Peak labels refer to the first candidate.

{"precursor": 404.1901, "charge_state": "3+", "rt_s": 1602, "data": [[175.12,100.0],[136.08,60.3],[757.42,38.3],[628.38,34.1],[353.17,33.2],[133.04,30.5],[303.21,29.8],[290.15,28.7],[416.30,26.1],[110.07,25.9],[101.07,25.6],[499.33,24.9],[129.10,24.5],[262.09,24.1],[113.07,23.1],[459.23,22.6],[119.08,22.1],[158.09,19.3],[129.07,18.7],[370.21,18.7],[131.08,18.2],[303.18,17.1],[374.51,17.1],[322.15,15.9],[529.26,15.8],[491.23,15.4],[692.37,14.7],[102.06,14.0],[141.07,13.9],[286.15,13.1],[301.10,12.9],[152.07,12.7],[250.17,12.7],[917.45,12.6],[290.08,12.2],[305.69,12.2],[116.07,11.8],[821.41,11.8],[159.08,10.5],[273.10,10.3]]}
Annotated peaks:
175.12 → y1 +R
303.21 → y2 +K
416.30 → y3 +I
692.37 → y5 +EM[Oxidation]
821.41 → y6 +E
491.23 → y7++ +C[Carbamidomethyl]
129.07 → b2 +AG
158.09 → y1-NH3
499.33 → y4-CH4SO
628.38 → y5-CH4SO
757.42 → y6-CH4SO
917.45 → y7-CH4SO
459.23 → y7-CH4SO++
101.07 → a2
102.06 → imm E
133.04 → imm C(cam)
Shortlist:
#1 AGTC[Carbamidomethyl]EEM[Oxidation]IKR, probability 50%
#2 AGTC[Carbamidomethyl]EEM[Oxidation]LKR, probability 50%

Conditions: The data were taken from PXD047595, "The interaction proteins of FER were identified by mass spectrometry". The biological source of the sample is Arabidopsis thaliana. Sample conditions: genotype: FER-GFP transgenic; treatment: FER-GFP pull-down. The proteins had been digested by trypsin. The peptide ions were fragmented by HCD; the mass spectrometer was Q Exactive Plus.